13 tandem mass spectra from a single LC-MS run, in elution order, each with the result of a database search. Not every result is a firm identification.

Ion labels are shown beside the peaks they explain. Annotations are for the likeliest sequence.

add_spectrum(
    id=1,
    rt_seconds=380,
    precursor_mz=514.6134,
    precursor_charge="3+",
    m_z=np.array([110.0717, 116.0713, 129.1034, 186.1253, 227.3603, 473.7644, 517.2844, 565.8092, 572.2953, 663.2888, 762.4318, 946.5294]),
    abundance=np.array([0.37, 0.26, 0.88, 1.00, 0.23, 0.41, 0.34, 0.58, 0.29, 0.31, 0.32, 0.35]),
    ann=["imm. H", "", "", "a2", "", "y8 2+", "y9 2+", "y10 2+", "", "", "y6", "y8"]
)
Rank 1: NVPTPSPSPKPQHR
Reliability: 90%
Formula: C67H108N22O20
Matched intensity: 63%
Organism: Saccharomyces cerevisiae

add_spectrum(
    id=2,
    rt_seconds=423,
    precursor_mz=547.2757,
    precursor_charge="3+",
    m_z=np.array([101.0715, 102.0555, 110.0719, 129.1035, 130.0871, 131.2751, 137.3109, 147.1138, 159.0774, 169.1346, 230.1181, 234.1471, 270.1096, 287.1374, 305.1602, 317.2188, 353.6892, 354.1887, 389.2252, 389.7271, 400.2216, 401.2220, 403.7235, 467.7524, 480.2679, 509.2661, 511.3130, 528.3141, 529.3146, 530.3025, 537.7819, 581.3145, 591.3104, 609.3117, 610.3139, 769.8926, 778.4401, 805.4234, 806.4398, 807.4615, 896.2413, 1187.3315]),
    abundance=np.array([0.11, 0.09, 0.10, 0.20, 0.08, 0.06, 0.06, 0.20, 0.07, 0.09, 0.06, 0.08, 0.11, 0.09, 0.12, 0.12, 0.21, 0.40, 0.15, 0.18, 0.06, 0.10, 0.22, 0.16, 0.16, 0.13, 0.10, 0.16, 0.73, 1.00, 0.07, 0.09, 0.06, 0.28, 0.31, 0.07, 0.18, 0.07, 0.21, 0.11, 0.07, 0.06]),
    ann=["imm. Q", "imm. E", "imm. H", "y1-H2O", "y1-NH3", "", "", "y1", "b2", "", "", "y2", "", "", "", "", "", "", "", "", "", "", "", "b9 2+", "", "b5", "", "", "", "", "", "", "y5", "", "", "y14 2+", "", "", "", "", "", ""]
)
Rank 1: TGGHRPQISDEEVSK
Reliability: 45%
Alternatives: TGGHRPQLSDEEVSK, 45%

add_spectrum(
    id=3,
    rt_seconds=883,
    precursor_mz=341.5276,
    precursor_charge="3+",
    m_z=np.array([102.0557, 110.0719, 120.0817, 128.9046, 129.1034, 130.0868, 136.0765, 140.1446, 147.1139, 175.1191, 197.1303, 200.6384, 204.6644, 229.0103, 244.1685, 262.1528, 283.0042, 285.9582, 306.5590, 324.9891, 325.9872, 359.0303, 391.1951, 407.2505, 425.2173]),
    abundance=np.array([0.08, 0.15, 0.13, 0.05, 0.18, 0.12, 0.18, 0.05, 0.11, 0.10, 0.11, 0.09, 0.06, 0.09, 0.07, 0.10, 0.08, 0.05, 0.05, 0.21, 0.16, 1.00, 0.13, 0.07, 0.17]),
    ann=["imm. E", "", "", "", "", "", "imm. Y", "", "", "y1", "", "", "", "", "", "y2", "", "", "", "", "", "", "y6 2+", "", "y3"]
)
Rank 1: KLNELYSR
Reliability: 80%

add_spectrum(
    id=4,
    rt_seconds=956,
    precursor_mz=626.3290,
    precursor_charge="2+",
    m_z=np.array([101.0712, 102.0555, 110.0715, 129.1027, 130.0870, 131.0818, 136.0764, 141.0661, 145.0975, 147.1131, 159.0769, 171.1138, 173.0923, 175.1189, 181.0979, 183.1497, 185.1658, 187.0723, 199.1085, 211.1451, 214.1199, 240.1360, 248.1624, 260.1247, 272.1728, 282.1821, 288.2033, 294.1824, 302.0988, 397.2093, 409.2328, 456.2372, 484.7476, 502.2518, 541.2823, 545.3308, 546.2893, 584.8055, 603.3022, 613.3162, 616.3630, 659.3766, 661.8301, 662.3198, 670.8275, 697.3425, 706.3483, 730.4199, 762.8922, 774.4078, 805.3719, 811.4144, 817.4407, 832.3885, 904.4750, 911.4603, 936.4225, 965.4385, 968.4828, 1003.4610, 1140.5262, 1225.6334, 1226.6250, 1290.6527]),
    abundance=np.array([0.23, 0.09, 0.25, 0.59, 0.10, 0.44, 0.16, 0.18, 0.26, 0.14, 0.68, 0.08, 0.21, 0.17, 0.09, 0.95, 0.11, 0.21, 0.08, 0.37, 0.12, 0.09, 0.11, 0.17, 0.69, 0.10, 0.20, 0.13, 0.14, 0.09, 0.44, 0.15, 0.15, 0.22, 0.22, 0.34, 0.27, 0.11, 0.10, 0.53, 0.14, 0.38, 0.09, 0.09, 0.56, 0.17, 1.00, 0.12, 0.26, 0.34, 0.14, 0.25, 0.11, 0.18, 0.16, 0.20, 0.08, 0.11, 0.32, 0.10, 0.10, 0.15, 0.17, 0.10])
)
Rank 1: not identified

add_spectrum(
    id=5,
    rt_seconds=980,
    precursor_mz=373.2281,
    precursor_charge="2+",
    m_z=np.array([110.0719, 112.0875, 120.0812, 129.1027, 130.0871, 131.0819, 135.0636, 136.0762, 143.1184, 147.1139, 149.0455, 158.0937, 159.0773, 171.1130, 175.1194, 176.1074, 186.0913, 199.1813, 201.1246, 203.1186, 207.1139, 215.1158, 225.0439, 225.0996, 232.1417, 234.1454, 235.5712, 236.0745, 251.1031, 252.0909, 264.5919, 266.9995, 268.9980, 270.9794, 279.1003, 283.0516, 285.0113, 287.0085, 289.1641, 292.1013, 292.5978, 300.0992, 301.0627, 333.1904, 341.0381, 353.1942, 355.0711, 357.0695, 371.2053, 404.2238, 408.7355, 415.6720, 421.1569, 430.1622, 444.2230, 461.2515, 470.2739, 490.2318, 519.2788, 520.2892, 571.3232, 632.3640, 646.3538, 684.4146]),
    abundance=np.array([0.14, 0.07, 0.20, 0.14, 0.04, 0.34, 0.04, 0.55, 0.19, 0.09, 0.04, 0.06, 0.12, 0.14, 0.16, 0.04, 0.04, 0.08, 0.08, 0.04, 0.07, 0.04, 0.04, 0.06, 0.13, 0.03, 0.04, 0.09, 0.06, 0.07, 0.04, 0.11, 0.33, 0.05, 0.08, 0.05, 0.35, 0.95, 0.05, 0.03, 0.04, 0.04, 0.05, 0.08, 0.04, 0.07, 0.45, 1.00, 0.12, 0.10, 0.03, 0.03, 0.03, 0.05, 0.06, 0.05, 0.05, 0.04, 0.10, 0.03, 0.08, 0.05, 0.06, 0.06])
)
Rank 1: none found

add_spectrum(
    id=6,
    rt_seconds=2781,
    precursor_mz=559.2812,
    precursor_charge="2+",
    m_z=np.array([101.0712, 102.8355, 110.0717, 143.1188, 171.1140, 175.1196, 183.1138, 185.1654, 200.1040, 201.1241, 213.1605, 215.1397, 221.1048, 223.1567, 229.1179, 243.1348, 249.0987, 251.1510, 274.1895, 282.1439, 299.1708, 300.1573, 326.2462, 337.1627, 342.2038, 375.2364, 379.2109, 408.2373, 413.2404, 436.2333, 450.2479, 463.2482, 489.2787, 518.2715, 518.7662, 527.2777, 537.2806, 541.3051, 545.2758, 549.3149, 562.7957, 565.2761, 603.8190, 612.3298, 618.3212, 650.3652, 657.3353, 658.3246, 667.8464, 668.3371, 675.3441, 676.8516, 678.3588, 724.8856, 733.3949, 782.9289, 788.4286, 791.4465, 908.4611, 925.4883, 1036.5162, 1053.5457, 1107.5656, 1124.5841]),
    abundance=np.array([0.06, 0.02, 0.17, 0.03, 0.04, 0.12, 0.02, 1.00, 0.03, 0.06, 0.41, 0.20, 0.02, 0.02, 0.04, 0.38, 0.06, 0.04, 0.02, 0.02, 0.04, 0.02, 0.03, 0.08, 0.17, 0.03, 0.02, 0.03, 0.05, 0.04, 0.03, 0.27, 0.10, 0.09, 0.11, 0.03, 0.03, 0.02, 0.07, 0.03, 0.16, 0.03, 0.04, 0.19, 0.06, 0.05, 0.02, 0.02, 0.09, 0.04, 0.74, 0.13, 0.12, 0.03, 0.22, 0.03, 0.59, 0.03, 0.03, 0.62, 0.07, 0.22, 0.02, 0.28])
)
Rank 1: unidentified

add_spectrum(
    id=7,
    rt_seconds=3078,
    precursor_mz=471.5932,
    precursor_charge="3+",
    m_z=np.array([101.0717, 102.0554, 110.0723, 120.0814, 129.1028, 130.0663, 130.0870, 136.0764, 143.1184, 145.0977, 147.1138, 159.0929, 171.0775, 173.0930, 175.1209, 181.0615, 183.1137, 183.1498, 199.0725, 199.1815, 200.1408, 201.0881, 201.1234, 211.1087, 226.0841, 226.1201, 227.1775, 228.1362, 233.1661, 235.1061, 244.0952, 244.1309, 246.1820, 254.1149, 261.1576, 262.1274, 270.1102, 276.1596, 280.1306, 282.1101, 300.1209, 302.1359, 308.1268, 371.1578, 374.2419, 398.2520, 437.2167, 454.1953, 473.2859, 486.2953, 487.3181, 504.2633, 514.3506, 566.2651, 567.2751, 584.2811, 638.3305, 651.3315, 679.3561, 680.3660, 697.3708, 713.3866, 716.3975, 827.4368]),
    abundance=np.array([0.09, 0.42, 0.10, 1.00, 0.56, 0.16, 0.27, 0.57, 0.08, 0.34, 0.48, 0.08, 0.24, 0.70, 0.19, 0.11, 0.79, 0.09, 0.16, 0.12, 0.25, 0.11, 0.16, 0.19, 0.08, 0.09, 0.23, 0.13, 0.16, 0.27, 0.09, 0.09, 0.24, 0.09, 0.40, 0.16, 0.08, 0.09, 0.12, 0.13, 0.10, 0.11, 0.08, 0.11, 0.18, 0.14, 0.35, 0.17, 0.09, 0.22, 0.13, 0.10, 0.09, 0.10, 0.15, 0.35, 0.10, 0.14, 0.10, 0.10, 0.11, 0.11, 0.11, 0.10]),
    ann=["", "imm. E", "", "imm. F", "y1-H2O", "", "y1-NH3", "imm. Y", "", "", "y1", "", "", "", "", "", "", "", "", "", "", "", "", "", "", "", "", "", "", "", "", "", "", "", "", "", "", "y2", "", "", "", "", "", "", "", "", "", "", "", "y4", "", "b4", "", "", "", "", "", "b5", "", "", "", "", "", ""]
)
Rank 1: RLM(+15.99)SFLYPLEK
Reliability: 60%

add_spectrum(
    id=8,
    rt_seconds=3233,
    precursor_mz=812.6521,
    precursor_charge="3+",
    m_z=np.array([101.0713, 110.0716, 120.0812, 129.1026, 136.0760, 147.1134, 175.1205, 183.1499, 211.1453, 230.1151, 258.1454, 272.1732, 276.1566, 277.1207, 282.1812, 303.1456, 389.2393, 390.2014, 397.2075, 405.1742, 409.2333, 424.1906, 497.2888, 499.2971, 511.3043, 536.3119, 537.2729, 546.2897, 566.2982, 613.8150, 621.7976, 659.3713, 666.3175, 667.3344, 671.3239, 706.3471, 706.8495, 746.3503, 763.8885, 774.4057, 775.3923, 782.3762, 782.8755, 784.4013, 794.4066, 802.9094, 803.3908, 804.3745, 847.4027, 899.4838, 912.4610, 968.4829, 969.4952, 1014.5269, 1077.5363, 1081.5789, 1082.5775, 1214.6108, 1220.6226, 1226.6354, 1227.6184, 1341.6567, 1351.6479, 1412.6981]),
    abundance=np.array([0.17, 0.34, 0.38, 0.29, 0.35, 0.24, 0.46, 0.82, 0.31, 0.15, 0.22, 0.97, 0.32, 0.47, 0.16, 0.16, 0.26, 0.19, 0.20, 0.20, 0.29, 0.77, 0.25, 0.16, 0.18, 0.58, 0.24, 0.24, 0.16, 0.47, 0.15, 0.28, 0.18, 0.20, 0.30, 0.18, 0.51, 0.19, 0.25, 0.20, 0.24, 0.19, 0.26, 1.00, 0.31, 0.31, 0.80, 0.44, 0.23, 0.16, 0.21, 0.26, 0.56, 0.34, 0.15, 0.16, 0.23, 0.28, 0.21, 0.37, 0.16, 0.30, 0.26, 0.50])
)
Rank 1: no reliable match

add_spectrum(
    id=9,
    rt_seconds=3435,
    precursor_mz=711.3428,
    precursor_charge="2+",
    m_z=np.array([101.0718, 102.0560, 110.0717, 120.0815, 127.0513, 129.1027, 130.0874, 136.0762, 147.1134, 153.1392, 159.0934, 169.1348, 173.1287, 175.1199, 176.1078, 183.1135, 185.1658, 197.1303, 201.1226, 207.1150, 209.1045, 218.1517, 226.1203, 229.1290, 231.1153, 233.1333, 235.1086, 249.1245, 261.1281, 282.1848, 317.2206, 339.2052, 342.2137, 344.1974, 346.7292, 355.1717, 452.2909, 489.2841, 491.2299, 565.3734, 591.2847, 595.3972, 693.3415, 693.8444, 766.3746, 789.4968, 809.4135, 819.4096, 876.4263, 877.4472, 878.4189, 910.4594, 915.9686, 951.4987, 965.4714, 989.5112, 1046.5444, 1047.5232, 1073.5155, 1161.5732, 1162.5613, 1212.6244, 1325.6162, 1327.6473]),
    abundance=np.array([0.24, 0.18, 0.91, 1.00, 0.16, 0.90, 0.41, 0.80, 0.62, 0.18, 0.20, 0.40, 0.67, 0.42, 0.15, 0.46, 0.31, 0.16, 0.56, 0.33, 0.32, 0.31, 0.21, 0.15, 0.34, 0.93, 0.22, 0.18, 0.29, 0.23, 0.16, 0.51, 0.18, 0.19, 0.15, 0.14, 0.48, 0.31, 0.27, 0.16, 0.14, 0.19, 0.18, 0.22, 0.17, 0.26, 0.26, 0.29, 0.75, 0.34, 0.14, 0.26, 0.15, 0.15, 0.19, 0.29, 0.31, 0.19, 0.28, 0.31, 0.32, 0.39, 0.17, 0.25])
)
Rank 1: not identified

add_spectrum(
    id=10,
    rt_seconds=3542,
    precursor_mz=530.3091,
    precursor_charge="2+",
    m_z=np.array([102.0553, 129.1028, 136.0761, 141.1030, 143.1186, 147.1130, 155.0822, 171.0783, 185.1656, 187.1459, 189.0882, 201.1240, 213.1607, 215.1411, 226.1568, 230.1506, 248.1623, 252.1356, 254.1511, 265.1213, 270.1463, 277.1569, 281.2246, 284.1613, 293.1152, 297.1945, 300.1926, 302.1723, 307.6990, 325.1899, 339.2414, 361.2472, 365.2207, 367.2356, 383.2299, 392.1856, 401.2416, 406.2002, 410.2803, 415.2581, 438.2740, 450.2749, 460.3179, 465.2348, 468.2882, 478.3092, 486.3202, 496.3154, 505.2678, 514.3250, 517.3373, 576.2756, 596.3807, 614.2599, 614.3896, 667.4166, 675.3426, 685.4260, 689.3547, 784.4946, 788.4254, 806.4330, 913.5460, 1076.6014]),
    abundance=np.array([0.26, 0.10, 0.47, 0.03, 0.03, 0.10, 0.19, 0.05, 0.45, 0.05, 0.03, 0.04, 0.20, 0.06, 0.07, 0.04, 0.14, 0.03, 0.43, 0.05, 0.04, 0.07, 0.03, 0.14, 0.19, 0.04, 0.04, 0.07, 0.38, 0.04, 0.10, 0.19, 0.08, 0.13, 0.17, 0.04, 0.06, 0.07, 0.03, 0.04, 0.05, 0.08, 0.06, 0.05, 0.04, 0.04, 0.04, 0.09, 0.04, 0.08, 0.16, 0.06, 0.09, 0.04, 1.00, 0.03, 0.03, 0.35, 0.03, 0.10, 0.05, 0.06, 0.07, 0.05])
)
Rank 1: unknown

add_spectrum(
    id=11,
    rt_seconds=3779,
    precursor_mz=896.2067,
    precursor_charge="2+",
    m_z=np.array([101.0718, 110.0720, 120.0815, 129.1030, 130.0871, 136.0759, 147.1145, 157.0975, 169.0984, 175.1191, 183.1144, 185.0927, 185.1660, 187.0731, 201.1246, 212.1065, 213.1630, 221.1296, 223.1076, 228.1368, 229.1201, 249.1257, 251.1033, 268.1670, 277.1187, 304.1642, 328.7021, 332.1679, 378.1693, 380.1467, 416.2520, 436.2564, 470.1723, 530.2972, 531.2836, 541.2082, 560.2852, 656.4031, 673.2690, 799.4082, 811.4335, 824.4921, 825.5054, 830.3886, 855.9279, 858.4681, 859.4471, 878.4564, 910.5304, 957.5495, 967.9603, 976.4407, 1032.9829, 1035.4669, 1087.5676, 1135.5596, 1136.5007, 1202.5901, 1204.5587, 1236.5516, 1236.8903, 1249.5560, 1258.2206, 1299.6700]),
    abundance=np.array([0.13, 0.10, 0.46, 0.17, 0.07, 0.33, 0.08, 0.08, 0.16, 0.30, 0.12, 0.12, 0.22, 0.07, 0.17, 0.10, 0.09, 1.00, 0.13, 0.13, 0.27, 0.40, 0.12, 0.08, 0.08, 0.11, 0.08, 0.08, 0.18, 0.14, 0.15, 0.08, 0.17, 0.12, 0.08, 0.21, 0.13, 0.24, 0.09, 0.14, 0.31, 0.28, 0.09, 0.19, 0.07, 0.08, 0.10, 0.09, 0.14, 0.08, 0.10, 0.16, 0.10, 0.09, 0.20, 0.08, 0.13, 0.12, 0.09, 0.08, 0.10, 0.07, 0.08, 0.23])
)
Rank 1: not identified

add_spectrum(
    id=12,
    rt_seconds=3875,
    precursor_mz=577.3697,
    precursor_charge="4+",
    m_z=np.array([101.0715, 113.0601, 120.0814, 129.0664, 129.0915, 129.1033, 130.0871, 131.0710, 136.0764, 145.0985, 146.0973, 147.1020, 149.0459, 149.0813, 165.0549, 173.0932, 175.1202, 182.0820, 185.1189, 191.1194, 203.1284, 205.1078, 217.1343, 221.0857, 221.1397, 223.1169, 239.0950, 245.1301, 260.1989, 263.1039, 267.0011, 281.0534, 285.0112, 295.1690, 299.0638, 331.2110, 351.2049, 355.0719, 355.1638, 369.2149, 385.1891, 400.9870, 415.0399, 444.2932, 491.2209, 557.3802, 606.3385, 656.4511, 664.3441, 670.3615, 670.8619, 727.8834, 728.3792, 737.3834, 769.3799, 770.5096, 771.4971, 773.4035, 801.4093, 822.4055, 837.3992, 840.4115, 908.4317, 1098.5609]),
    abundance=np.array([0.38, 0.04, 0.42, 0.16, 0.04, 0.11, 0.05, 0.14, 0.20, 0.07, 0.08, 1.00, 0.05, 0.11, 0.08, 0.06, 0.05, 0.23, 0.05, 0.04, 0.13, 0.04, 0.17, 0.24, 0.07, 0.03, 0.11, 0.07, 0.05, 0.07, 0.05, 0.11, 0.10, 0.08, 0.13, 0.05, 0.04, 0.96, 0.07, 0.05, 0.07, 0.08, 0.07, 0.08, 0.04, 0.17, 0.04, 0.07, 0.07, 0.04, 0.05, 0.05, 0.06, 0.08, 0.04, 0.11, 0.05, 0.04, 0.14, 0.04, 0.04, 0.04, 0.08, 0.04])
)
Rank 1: unidentified

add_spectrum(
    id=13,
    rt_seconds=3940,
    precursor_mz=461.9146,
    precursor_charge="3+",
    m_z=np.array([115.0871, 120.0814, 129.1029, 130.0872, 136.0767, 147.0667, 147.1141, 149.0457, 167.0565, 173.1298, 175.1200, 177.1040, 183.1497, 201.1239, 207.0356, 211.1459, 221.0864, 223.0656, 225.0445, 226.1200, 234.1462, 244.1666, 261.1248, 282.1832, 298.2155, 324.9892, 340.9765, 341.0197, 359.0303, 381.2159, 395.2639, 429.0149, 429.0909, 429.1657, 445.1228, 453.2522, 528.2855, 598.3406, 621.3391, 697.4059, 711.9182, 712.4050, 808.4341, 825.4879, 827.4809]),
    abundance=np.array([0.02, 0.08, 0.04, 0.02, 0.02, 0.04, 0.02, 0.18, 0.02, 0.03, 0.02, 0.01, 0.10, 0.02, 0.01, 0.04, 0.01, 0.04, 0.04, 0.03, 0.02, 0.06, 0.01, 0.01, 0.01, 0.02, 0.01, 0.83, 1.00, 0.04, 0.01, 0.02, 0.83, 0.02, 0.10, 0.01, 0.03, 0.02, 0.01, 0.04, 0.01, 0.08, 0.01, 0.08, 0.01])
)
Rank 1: unassigned

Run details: The origin of the sample is Saccharomyces cerevisiae. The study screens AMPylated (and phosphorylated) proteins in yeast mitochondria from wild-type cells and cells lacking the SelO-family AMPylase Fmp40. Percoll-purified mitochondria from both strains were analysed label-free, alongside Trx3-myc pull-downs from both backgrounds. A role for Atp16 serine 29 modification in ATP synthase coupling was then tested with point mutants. Conditions of this sample: material: mitochondria; genotype: fmp40 deletion; method: Orbitrap Exploris 480, DDA positive mode. Digest: trypsin. For these spectra the fragmentation method was HCD.